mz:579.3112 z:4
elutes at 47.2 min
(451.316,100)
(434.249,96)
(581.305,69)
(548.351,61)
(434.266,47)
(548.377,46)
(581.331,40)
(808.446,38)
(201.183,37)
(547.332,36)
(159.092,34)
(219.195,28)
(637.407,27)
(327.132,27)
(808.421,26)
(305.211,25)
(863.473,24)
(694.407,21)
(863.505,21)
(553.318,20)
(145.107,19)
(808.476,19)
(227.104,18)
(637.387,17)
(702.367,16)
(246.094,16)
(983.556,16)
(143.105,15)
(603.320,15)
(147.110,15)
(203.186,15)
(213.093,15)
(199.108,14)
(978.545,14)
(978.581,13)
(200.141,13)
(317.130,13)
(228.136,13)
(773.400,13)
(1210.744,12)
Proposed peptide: [iTRAQ8plex]-EFINVAMNIDPEWK[iTRAQ8plex]
Confidence: very strong
Elemental formula: C92[13C]14H164N24[15N]2O29S
Matched intensity: 40%
Cleavages seen: 9 of 13
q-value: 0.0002
Neutral mass: 2313.216 Da
Order taken from the database: V5-A6, N8-D10, P11-E12
Marked peaks: 451.32 = y(1), 434.25 = b(1), 581.33 = b(2), 808.45 = b(4), 159.09 = Imm-W, 637.41 = y(2), 305.21 = tag ion, 694.41 = b(3), 863.51 = y(4), 553.32 = a(2), 603.32 = y(7)++, 978.55 = b(6)

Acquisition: The sample material stems from Arachis hypogaea. Recorded for this sample: run type: fraction series; material: shell; extract: high-pH reversed-phase peptide fraction; itraq channels: mixed treatment conditions. The enzyme used for digestion was trypsin. What were the spectra measured on? TripleTOF 5600.